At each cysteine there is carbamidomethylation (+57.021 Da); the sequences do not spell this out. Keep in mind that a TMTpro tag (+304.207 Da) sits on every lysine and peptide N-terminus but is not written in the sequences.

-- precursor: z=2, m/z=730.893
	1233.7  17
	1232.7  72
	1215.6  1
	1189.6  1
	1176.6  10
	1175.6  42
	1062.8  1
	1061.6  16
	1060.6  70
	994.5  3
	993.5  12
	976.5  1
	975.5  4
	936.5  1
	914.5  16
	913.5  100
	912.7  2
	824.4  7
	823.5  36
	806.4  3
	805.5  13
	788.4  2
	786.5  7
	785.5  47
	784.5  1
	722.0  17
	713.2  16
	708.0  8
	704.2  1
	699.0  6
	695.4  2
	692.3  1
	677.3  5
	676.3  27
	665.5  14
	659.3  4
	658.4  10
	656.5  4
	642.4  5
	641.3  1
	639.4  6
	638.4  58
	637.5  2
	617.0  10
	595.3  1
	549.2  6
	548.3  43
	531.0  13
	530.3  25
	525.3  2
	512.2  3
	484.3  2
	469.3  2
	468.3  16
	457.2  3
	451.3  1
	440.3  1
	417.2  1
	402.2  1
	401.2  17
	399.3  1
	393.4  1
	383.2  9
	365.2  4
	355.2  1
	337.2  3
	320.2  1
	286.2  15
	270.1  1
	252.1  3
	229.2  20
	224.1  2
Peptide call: YGIFQFDGPL
How sure: secure, 99%
PTMs: only the fixed ones
Theoretical neutral mass: 1459.7672 Da
Matched intensity: 85%
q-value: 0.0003
Observed mass: 1459.771 Da
What each peak is: 229.2 y2, 286.2 y3, 401.2 y4, 548.3 y5, 676.3 y6, 823.5 y7, 993.5 y9, 468.3 b1, 525.3 b2, 638.4 b3, 785.5 b4, 913.5 b5, 1060.6 b6, 1175.6 b7, 1232.7 b8, 383.2 y4-H2O, 530.3 y5-H2O, 658.4 y6-H2O, 805.5 y7-H2O, 975.5 y9-H2O, 722.0 parent-H2O++, 402.2 y4 13C, 469.3 b1 13C, 549.2 y5 13C, 639.4 b3 13C, 677.3 y6 13C, 786.5 b4 13C, 824.4 y7 13C, 914.5 b5 13C, 994.5 y9 13C, 1061.6 b6 13C, 1176.6 b7 13C, 1233.7 b8 13C

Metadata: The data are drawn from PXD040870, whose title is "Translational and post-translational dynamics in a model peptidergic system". Organism of origin: Rattus norvegicus. Tissue lysed, trypsin digested, TMTpro 16-plex labelled and pooled; high pH reversed-phase fractionation (20 fractions) or TiO2/FeNTA phosphopeptide enrichment; nano-LC Orbitrap Fusion Lumos, SPS-MS3. Experimental condition: strain: Sprague Dawley; material: supraoptic nucleus (neuronal cell bodies); group: treatments mixed within TMT plex: control and 48 h water deprivation; fraction: 13. Proteins were digested with trypsin. Peptides were fragmented with CID and the spectra were recorded on Orbitrap Fusion Lumos. Fragment tolerance: 0.5 m/z.